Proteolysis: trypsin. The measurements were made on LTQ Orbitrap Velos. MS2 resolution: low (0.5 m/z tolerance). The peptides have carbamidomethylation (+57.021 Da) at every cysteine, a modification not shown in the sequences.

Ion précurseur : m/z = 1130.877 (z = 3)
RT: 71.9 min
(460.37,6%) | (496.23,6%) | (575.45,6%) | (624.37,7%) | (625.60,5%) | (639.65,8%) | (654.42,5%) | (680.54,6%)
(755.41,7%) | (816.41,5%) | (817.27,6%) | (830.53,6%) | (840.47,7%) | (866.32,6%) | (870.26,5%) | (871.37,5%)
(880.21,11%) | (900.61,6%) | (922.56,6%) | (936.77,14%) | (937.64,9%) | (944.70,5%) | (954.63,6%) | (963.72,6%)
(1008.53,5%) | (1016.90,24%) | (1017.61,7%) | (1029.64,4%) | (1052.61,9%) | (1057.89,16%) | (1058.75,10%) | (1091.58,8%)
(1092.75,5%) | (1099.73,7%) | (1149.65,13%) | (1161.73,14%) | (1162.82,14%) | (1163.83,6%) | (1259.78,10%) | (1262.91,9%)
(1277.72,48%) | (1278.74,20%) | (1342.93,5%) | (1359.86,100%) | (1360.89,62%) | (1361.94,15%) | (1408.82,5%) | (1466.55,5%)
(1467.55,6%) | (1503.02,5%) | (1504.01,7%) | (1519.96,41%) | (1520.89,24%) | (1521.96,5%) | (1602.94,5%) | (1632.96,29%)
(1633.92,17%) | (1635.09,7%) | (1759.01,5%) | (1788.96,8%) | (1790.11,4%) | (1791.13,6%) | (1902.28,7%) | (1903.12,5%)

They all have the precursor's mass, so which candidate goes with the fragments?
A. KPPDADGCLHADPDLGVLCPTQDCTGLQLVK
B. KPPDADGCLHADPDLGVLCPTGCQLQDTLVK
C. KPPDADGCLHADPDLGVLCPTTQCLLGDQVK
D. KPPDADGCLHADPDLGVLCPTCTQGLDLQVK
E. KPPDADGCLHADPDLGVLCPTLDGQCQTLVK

The answer is B, KPPDADGCLHADPDLGVLCPTGCQLQDTLVK.

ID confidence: near certain
What each peak is:
y4: 460.37
y5: 575.45
b6: 624.37
b12^2: 639.65
y12^2: 680.54
y14^2: 817.27
b16^2: 830.53
b17^2: 880.21
b18^2: 936.77
y8: 944.70
b9: 954.63
b19^2: 1016.90
y19^2: 1057.89
b10: 1091.58
b10 M+1: 1092.75
y10: 1161.73
b11: 1162.82
b11 M+1: 1163.83
b12-H2O: 1259.78
y11: 1262.91
b12: 1277.72
b12 M+1: 1278.74
y12: 1359.86
y12 M+1: 1360.89
b26^2: 1408.82
b27^2: 1466.55
y13: 1519.96
y13 M+1: 1520.89
b15: 1602.94
y14: 1632.96
y14 M+1: 1633.92
b17: 1759.01
y16: 1788.96
y16 M+1: 1790.11
y17: 1902.28
y17 M+1: 1903.12